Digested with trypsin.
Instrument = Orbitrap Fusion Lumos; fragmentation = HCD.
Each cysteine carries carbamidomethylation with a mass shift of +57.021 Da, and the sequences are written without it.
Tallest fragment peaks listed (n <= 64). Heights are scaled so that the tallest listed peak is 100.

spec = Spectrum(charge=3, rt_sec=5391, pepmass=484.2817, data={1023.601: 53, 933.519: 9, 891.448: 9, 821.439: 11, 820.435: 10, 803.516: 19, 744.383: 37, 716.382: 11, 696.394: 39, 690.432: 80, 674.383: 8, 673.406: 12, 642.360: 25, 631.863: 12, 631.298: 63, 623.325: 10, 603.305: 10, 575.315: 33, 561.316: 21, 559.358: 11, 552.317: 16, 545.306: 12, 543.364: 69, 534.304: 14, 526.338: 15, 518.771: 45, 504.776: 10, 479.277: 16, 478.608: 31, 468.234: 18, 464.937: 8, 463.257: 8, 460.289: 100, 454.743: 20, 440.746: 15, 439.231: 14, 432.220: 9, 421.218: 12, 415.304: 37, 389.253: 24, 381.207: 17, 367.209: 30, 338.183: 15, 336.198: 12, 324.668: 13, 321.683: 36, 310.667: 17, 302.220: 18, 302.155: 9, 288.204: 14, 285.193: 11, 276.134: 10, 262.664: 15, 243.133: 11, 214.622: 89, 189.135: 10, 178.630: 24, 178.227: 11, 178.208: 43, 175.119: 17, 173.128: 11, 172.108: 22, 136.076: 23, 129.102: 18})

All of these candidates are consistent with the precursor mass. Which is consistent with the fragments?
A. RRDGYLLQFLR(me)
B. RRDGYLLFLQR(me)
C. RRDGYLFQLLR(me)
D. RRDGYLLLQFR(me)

C (RRDGYLFQLLR(me)).

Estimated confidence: 90%
Interpreted peaks: 189.135 = y1 +R(me) | 302.220 = y2 +L | 415.304 = y3 +L | 543.364 = y4 +Q | 690.432 = y5 +F | 803.516 = y6 +L | 1023.601 = y8 +GY | 214.622 = b3(2+) +RRD | 243.133 = b4(2+) +G | 324.668 = b5(2+) +Y | 381.207 = b6(2+) +L | 454.743 = b7(2+) +F | 518.771 = b8(2+) +Q | 575.315 = b9(2+) +L | 631.863 = b10(2+) +L | 172.108 = y1-NH3 | 285.193 = y2-NH3 | 526.338 = y4-NH3 | 673.406 = y5-NH3 | 468.234 = b4-NH3 | 631.298 = b5-NH3 | 744.383 = b6-NH3 | 891.448 = b7-NH3 | 478.608 = precursor-NH3(3+) | 276.134 = int FQ | 136.076 = immonium Y